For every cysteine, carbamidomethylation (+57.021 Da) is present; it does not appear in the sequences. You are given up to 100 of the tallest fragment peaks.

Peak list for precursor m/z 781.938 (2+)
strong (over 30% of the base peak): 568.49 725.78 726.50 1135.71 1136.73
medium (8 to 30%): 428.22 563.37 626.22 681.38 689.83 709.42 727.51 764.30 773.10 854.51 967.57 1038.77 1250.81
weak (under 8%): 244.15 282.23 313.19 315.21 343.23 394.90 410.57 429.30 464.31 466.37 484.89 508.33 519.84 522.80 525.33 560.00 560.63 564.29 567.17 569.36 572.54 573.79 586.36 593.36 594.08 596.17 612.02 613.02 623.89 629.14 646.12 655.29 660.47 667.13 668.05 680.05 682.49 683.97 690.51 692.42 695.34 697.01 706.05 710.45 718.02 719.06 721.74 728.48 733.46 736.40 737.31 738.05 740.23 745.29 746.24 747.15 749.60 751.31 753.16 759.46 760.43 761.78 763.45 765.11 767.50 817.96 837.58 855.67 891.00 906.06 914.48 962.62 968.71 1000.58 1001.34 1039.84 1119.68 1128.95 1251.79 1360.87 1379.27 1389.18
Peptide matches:
* LAQDPALKYQFLR (almost certain, 99%)
PTMs: none
Intensity explained: 66%
Bonds covered: 9 of 12
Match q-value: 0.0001
Neutral mass: 1561.861 Da
Assigned peaks: y(4) (563.37), y(5) (726.50), y(6) (854.51), y(7) (967.57), y(8) (1038.77), y(9) (1135.71), y(9)++ (568.49), y(10) (1250.81), y(10)++ (626.22), y(11)++ (689.83), y(12)++ (725.78), b(3) (313.19), b(4) (428.22), b(5) (525.33), b(7) (709.42), b(9) (1000.58), p-H2O++ (773.10), b(4) isotope (429.30), y(4) isotope (564.29), b(7) isotope (710.45), y(5) isotope (727.51), y(6) isotope (855.67), y(7) isotope (968.71), y(8) isotope (1039.84), y(9) isotope (1136.73), y(10) isotope (1251.79)

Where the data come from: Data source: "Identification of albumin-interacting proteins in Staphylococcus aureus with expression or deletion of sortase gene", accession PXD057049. The sample derives from Staphylococcus aureus. Sample conditions: genotype: srtA deletion; treatment: albumin bait; extract: albumin pull-down. The digesting enzyme was trypsin. Instrument: LTQ Orbitrap Elite; fragmentation: CID. Fragment masses are of low resolution, good to about 0.5 m/z.